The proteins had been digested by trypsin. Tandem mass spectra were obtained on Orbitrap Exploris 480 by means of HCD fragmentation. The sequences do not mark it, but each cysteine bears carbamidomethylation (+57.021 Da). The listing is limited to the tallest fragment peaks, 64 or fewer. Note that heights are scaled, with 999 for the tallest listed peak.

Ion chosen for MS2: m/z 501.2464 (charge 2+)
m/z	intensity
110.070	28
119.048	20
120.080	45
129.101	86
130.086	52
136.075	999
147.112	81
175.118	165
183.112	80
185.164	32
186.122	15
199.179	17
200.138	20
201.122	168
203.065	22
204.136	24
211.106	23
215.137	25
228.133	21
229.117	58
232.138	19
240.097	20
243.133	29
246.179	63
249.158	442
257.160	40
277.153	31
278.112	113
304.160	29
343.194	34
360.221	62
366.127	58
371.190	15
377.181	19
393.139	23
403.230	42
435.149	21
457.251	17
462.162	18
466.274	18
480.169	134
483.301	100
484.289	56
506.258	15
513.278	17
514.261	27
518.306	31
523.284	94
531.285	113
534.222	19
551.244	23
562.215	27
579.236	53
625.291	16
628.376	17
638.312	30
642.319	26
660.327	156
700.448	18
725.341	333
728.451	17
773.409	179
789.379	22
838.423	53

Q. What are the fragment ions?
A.
- 147.112: y1 +K
- 246.179: y2 +V
- 360.221: y3 +N
- 523.284: y4 +Y
- 638.312: y5 +D
- 725.341: y6 +S
- 838.423: y7 +I
- 277.153: b2 +YI
- 129.101: y1-H2O
- 130.086: y1-NH3
- 343.194: y3-NH3
- 506.258: y4-NH3
- 249.158: a2
- 183.112: int(IS-H2O)
- 201.122: int(IS)
- 203.065: int(SD)
- 278.112: int(YN)
- 366.127: int(SDY)
- 377.181: int(YNV)
- 393.139: int(DYN)
- 480.169: int(SDYN)
- 136.075: Imm-Y

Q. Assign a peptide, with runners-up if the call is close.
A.
#1 YISDYNVK	99%

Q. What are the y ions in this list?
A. y1, y2, y3, y4, y5, y6 and y7.

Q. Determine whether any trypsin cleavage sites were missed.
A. No, none.

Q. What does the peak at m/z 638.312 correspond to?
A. m/z 638.312 corresponds to y5, i.e. the last 5 residues (DYNVK), charge 1+.